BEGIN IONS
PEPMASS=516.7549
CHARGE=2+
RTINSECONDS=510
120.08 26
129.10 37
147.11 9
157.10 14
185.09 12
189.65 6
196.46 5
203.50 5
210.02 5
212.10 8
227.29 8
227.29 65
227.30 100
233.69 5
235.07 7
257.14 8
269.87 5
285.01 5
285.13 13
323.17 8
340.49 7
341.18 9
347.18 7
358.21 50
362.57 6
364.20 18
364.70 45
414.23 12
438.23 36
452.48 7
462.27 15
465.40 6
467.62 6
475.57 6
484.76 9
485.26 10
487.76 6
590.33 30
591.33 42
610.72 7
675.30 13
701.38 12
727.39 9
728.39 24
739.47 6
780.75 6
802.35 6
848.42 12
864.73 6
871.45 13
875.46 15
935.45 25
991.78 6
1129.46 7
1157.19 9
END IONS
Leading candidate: PSM(ox)TLEPNK [99%]
Modified residues: oxidation on M3
Precursor mass error: -0.5 ppm
Protein: CD276 antigen (CD276, Q5ZPR3)
Order taken from the database: T4-E6, P7-N8
Matched peaks: 147.11: y1+ | 358.21: y3+ | 701.38: y6+ | 848.42: y7+ | 935.45: y8+ | 185.09: b2+ | 675.30: b6+ | 129.10: y1-H2O+ | 341.18: y3-NH3+ | 871.45: y8-CH4SO+ | 157.10: a2+ | 484.76: precursor-CH4SO++ | 485.26: precursor-CH4SO++ M+1

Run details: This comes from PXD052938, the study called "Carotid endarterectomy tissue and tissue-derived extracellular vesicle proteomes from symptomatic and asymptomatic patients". Organism: Homo sapiens. Tissue was pulverised and extracted in RIPA buffer. EVs were isolated by collagenase digestion, size exclusion chromatography and density gradient ultracentrifugation. Digestion used the PreOmics iST kit (Lys-C/trypsin). Label-free LC-MS/MS was run on an Orbitrap Exploris 480. Peptides were generated by digestion with trypsin. Spectra from Orbitrap Exploris 480, fragmentation method HCD.